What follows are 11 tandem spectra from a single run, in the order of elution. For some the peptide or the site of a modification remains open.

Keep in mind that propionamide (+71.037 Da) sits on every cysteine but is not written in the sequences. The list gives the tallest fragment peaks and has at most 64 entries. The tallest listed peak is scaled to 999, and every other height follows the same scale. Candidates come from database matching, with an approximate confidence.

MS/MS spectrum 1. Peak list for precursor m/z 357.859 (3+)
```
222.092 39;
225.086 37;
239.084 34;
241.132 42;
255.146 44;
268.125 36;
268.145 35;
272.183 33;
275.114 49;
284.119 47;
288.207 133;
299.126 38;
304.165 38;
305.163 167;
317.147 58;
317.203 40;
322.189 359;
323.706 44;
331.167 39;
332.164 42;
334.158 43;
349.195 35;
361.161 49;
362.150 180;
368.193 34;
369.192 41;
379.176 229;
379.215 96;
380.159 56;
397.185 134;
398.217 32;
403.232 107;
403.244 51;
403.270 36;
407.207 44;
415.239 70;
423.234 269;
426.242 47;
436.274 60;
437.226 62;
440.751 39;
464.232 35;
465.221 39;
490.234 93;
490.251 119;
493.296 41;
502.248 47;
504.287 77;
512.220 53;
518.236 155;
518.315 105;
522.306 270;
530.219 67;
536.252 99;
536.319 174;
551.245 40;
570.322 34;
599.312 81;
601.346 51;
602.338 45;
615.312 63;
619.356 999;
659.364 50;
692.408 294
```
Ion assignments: none made
Shortlist: not identified

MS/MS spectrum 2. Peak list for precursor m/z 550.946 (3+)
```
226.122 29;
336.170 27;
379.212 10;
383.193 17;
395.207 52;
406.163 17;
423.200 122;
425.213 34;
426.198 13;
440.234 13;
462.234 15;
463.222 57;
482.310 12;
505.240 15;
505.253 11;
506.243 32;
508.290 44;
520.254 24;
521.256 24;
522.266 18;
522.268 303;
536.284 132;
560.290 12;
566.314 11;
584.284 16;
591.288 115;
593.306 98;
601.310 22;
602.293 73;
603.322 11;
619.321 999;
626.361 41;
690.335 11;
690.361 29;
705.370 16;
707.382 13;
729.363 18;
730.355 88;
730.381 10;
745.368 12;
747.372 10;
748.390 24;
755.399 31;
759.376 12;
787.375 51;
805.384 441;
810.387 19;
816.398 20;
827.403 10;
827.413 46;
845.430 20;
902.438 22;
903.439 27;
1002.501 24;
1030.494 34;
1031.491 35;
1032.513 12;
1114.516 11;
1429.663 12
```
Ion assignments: none made
Shortlist: no reliable match

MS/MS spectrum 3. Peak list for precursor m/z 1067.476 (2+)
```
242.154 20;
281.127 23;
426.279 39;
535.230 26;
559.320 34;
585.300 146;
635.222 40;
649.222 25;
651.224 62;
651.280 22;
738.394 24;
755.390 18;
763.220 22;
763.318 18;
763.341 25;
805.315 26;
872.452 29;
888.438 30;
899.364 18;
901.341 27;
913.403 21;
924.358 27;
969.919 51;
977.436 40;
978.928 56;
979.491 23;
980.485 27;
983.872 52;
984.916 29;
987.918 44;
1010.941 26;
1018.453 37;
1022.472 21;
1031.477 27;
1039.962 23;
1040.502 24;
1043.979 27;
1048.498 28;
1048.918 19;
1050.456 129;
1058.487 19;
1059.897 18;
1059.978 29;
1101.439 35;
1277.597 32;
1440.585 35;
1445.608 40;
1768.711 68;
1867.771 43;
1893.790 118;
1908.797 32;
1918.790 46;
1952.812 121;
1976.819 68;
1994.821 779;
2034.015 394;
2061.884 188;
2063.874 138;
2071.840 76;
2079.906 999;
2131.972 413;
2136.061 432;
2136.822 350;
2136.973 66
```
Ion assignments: none made
Shortlist: no confident match

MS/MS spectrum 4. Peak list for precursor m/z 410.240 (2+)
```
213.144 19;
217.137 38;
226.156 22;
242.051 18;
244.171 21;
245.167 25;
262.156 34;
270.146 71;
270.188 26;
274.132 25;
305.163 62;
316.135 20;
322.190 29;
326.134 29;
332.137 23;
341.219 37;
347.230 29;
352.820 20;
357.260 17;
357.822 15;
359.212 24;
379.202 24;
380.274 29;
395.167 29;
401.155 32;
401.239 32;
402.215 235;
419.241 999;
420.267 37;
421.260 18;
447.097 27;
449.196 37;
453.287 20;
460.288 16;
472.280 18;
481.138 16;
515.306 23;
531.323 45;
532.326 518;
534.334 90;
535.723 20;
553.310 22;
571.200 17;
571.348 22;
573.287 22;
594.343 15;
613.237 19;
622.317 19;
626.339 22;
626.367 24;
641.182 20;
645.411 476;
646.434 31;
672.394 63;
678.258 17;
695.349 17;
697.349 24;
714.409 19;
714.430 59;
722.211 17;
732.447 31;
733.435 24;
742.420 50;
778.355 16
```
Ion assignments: y3 419.241 | y4 532.326 | y5 645.411 | y3-NH3 402.215 | b3-H2O 270.146 | y2-NH3 305.163 | y6-H2O 714.430 | b4 401.239 | y6 732.447 | y2 322.190 | y4-NH3 515.306
Shortlist:
  SSIIPFR | 0.95

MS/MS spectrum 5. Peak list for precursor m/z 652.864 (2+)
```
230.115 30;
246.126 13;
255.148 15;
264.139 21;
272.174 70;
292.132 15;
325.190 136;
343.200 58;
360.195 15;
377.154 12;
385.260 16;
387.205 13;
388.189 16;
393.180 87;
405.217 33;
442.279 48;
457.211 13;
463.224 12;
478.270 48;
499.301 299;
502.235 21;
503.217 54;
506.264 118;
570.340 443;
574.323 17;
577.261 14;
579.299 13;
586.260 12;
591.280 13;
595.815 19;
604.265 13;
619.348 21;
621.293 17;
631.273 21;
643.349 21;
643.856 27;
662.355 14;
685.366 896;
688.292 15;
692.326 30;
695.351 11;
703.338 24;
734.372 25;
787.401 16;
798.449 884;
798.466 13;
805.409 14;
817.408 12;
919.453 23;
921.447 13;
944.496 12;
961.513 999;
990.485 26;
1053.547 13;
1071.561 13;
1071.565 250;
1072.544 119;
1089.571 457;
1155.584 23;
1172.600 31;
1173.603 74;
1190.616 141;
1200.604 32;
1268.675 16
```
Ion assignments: none made
Shortlist: no peptide assigned

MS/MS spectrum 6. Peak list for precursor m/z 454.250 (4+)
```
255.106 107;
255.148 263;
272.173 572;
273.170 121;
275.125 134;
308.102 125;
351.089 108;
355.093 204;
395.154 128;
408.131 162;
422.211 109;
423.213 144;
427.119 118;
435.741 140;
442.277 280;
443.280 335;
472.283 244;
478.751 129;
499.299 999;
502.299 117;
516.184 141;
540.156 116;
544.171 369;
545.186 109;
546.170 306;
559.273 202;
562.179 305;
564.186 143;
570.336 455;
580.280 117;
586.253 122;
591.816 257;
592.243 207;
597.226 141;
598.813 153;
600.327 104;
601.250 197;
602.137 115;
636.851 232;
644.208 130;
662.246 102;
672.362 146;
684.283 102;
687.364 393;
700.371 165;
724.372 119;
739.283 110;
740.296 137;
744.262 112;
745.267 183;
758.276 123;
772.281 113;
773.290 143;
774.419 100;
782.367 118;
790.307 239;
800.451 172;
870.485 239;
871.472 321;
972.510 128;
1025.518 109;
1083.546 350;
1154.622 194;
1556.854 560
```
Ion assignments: none made
Shortlist: unassigned

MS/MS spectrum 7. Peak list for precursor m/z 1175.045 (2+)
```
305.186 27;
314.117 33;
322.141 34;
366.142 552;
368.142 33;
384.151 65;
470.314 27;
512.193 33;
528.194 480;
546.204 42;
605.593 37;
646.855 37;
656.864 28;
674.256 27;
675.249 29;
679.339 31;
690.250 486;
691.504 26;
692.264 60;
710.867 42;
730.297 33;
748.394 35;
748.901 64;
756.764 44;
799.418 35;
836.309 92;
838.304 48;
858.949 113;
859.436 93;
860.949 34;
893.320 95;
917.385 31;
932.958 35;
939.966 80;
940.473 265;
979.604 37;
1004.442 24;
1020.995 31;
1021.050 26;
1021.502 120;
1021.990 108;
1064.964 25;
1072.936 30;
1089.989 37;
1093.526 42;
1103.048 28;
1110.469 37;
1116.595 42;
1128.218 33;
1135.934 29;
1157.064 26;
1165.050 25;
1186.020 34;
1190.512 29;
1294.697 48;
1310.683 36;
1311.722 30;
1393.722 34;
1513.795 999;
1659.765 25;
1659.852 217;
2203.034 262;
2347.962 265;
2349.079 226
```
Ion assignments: none made
Shortlist: none found

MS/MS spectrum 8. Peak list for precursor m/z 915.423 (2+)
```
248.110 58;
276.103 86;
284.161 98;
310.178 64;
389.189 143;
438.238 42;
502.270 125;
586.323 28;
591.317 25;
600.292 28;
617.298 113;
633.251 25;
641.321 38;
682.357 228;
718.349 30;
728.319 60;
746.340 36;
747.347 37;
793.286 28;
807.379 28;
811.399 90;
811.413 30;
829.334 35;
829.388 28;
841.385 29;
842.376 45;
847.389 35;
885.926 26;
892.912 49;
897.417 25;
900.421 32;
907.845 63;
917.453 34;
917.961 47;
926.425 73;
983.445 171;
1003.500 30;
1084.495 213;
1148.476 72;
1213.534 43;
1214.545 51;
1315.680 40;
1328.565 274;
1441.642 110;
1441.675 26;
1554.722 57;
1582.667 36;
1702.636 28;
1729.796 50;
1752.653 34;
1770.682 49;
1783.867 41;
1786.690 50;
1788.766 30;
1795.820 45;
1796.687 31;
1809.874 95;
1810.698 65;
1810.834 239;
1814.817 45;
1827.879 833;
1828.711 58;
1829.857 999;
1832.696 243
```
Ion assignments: none made
Shortlist: none found
Some peaks fit a peptide that may have been co-isolated: TCLLNETGDEPFQYK (2+), giving b2 276.103 | y2 310.178 | y3 438.238 | b4 502.270 | y5 682.357 | y6 811.399 | y7 926.425 | y8 983.445 | y9 1084.495 | y10 1213.534

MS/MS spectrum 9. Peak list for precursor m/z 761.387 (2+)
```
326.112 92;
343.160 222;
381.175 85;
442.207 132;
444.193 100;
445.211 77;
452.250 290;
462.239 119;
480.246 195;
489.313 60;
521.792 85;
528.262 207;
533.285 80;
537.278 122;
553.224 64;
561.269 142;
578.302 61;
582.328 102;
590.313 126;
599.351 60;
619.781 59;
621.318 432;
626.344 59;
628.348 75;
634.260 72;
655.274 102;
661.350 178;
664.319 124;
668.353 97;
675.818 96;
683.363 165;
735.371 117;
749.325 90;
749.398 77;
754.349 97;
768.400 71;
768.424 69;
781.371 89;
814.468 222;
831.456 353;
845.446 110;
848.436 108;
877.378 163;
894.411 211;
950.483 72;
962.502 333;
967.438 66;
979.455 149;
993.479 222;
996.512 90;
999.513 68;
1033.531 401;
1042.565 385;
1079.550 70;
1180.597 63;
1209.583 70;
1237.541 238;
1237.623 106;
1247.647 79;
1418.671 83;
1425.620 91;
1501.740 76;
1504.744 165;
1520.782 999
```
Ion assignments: none made
Shortlist: unassigned

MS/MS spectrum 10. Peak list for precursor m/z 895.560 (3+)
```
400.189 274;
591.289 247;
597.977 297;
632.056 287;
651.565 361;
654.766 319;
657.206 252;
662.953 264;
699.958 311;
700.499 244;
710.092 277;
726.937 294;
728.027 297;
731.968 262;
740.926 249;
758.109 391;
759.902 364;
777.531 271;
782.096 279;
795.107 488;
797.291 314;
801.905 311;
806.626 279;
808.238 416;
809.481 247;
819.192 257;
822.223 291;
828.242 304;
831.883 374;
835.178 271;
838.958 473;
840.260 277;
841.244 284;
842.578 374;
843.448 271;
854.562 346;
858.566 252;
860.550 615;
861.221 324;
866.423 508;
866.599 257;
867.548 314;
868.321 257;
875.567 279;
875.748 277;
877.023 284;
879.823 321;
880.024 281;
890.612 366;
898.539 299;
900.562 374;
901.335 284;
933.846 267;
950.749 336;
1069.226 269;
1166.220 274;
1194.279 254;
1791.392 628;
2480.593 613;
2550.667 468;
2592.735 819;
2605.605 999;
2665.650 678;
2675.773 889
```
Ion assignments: none made
Shortlist: none found

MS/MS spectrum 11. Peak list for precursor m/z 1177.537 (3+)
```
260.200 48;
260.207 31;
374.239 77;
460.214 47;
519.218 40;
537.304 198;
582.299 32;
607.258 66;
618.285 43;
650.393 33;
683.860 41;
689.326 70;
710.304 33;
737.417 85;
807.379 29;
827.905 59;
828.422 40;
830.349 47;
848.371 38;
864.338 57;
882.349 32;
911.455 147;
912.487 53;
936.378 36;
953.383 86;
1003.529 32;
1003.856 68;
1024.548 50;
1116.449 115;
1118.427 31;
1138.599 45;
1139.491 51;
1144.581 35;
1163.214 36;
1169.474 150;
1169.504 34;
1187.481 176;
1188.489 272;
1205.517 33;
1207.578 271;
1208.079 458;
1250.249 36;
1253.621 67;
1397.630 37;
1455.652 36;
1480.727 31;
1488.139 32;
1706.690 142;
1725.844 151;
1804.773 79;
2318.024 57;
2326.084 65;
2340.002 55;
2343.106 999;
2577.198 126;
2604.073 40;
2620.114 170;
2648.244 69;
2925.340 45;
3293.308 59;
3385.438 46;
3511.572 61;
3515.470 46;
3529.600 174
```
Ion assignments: y21 2343.106 | y22²⁺ iso1 1208.079 | b10 iso1 1188.489 | y22²⁺ 1207.578 | y4 537.304 | b10 1187.481 | p 3529.600 | y15 1725.844 | b10-H2O 1169.474 | y7 911.455 | y23 2577.198 | b9 1116.449 | b8 953.383 | y6 737.417 | b16 1804.773 | y3 374.239 | y24 2648.244 | y10 1253.621 | b5 607.258 | y21-NH3 2326.084 | y14²⁺ 827.905 | b7-H2O 864.338 | y8 1024.548 | y2 260.200 | b4 460.214 | y9 1138.599 | internal PSGNYV 618.285 | y11²⁺ 683.860 | internal PSGNY 519.218 | y5 650.393 | b7 882.349 | y13 1480.727
Shortlist:
  SSWVM[Oxidation]TCAYAPSGNYVACGGLDNICSIYNLK as its M+1 isotope | 0.90

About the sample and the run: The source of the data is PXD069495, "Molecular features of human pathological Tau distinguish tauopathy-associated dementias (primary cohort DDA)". organism=Homo sapiens. Pathological Tau was isolated from post-mortem brains of people with different tauopathies (Alzheimer disease, familial AD, chronic traumatic encephalopathy, corticobasal degeneration, Pick's disease, progressive supranuclear palsy, dementia with Lewy bodies) and healthy controls to map disease-specific post-translational modifications. This subset holds data-dependent acquisition runs of sarkosyl-insoluble Tau fractions from Alzheimer disease and chronic traumatic encephalopathy cases. Sample details: material: cerebral cortex; clinical group: Alzheimer disease; extract: sarkosyl-insoluble fraction. Digestion was done with trypsin. Acquisition was done on timsTOF Pro.